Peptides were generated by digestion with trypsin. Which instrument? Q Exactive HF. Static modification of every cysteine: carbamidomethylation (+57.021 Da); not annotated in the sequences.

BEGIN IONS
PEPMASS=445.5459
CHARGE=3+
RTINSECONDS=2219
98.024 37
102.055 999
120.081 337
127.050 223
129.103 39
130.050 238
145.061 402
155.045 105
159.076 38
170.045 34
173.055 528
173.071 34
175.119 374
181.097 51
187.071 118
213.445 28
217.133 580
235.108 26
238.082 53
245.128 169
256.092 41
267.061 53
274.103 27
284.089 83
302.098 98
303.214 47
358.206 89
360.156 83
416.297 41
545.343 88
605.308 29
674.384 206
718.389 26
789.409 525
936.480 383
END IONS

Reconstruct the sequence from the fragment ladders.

The precursor m/z of 445.5459 at charge 3+ translates to a neutral mass of 1333.616 Da.

y ladder, read from the C-terminal end, beginning with water plus a proton (19.018):
y1 175.119: +156.101 = R
y2 303.214: +128.095 = K
y3 416.297: +113.083 = L/I
y4 545.343: +129.046 = E
y5 674.384: +129.041 = E
y6 789.409: +115.025 = D
y7 936.480: +147.071 = F
How far from the last y ion to MH+? 398.14 = a stretch of undetermined residues

b ions in order from the N-terminus, measured from a proton (1.007):
b2 173.055: +172.048 = a gap consistent with D + G
b3 302.098: +129.043 = E

Between the cleavages of b 302.098 and y 936.480, by the precursor mass: 97.05 = P

Reading, N- to C-terminus: [172.048]EPFDEELKR (unresolved stretches are given as masses). L = Leu or Ile.

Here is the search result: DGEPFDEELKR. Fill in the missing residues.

DG accounts for the 172.048 gap (calc. 172.048).
The peptide's calculated mass is 1333.615 Da.

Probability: 0.99
Annotation:
102.06: imm E
217.13: PF-28 internal
173.06: b2
789.41: y6
145.06: a2
936.48: y7
175.12: y1
120.08: imm F
674.38: y5
245.13: PF internal
187.07: GE internal
155.05: b2-18
302.10: b3
545.34: y4
284.09: b3-18
360.16: PFD internal
303.21: y2
416.30: y3
159.08: GE-28 internal
274.10: a3